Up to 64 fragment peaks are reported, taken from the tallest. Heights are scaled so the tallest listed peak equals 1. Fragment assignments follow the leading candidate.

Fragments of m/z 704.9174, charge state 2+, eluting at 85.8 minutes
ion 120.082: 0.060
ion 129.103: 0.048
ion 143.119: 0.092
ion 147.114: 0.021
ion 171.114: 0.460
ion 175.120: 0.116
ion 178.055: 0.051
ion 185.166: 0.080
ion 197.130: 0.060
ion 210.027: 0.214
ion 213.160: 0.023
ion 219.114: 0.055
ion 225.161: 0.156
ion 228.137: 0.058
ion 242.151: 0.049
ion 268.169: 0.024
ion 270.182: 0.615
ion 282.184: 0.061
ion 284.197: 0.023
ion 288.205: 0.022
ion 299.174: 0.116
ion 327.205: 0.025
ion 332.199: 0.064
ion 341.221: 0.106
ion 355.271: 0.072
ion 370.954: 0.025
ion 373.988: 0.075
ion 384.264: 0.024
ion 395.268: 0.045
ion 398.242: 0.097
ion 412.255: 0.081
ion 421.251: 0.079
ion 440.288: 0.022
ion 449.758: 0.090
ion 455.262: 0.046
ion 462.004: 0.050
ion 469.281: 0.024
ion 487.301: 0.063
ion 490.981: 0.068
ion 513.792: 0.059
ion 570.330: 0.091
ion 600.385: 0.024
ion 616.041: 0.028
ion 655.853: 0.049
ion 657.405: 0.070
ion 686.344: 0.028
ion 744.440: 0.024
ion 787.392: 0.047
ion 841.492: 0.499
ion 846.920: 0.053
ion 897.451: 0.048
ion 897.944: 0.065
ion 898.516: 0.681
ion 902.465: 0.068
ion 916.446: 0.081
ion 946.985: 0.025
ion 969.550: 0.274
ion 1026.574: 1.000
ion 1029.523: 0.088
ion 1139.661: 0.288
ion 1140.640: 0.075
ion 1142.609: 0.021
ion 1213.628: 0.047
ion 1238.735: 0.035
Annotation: 143.119 [a2], 171.114 [b2], 175.120 [y1], 185.166 [int(VI-CO)], 213.160 [int(VI)], 242.151 [int(QL)], 270.182 [b3], 284.197 [int(AVI)], 288.205 [y2], 299.174 [int(IGAG)], 341.221 [int(AVIG)], 421.251 [y8²⁺], 440.288 [b5], 449.758 [y9²⁺], 487.301 [y4], 513.792 [y11²⁺], 570.330 [y12²⁺], 600.385 [y5], 657.405 [y6], 744.440 [y7], 841.492 [y8], 898.516 [y9], 969.550 [y10], 1026.574 [y11], 1139.661 [y12], 1238.735 [y13]
ID: VAVIGAGPSGLAQLR (0.99)
Modifications: none
Theoretical neutral mass: 1407.8198 Da
Share of listed intensity explained: 69%
Backbone bonds with an ion: 12 of 14
Neutral mass: 1407.820 Da
Another precursor seems to contribute: VPALIETPEDVAR [z=2] - 197.130 [b2], 268.169 [b3], 787.392 [y7], 916.446 [y8], 1029.523 [y9], 1142.609 [y10]

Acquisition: Enzyme: trypsin. The mass spectrometer was Q Exactive.